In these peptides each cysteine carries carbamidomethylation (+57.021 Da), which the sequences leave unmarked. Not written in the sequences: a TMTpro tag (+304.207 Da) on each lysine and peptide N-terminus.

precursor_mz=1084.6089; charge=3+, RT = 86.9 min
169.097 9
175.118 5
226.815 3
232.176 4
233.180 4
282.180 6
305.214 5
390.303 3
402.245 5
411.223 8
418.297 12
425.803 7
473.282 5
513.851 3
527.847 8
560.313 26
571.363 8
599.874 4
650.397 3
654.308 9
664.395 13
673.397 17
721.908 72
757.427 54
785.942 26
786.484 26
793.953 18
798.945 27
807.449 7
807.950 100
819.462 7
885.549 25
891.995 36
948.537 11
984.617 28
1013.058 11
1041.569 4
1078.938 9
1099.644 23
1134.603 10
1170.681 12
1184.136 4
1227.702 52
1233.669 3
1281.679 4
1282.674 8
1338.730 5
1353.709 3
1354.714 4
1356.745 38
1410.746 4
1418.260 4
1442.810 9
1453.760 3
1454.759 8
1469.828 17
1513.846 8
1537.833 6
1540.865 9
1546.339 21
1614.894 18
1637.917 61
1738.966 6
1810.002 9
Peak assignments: {"175.118": "y1 +R", "402.245": "y4 +GVA", "473.282": "y5 +A", "560.313": "y6 +S", "673.397": "y7 +I", "786.484": "y8 +L", "885.549": "y9 +V", "984.617": "y10 +V", "1099.644": "y11 +D", "1170.681": "y12 +A", "1227.702": "y13 +G", "1356.745": "y14 +E", "1469.828": "y15 +L", "1540.865": "y16 +A", "1637.917": "y17 +P", "819.462": "y17 2+", "1738.966": "y18 +T", "1810.002": "y19 +A", "418.297": "b1 +I", "425.803": "b2 2+ +K", "527.847": "b4 2+ +GF", "571.363": "b5 2+ +S", "599.874": "b6 2+ +G", "664.395": "b7 2+ +E", "1442.810": "b8 +D", "721.908": "b8 2+", "1513.846": "b9 +A", "757.427": "b9 2+", "1614.894": "b10 +T", "807.950": "b10 2+", "891.995": "b12 2+ +PA", "948.537": "b13 2+ +L", "1013.058": "b14 2+ +E", "1041.569": "b15 2+ +G", "1134.603": "b17 2+ +AD", "1184.136": "b18 2+ +V", "1233.669": "b19 2+ +V", "1338.730": "y14-H2O", "798.945": "b10-H2O 2+", "390.303": "a1", "1078.938": "precursor-NH3 3+", "169.097": "int(PA)", "282.180": "int(PAL)", "411.223": "int(PALE)", "305.214": "whole tag"}
Candidates:
* IKGFSGEDATPALEGADVVLISAGVAR | 0.99
Calculated monoisotopic mass: 3250.8058 Da
Precursor error: -0.3 ppm
Matched intensity: 85%
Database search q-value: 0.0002
Order not shown by the fragments: G3-F4, G24-A26

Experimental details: Proteolytic enzyme: trypsin. MS/MS acquired on Orbitrap Fusion Lumos.